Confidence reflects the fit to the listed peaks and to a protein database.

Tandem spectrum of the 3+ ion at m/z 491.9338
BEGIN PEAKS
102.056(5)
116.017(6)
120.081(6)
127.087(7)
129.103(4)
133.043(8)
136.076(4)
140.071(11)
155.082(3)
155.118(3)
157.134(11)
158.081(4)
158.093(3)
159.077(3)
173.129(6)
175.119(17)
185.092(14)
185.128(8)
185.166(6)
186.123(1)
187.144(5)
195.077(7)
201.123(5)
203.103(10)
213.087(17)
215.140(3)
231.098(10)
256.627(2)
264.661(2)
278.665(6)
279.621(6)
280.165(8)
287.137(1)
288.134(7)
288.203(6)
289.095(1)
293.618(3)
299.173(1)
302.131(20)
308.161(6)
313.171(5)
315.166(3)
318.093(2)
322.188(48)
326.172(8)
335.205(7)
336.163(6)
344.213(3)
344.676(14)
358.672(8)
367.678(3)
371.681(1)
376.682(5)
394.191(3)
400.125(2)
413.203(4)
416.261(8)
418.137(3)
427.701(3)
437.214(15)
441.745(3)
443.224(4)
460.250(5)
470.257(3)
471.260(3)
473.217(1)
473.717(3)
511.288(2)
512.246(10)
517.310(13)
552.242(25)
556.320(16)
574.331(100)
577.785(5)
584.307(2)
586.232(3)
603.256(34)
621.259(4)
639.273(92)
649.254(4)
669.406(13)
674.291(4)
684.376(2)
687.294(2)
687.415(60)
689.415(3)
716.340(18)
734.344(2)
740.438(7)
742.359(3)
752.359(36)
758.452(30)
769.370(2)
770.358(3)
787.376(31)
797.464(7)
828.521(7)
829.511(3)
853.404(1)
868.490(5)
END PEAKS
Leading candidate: K[Carbamidomethyl]EQC[Carbamidomethyl]LALGTQLR
Confidence: 0.50
Alternative assignments: [Carbamidomethyl]-KEQC[Carbamidomethyl]LALGTQLR - 0.30; KE[Carbamidomethyl]QC[Carbamidomethyl]LALGTQLR - 0.10
Neutral mass: 1472.780 Da
Interpreted peaks for the leading candidate: y1 175.119, y2 288.203, y3 416.261, y4 517.310, y5 574.331, y6 687.415, y6++ 344.213, y7 758.452, b2 315.166, b3 443.224, b4 603.256, b4++ 302.131, b5 716.340, b5++ 358.672, b6 787.376, b6++ 394.191, y1-NH3 158.093, y5-H2O 556.320, y5-H2O++ 278.665, y6-H2O 669.406, y6-H2O++ 335.205, y7-H2O 740.438, b4-NH3 586.232, b4-NH3++ 293.618, b6-H2O 769.370, internal LA-CO 157.134, internal GT 159.077, internal LA 185.128, internal GTQ 287.137, internal QC[Carbamidomethyl] 289.095, internal EQC[Carbamidomethyl] 418.137, internal QC[Carbamidomethyl]LA 473.217, Imm-E 102.056, Imm-C(cam) 133.043

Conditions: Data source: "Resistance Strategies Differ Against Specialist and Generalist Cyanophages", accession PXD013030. Conditions of this sample: organism: Synechococcus; treatment: cyanophage infection. Digestion of the proteins employed trypsin. The mass spectrometer used was Q Exactive, with HCD as the fragmentation method.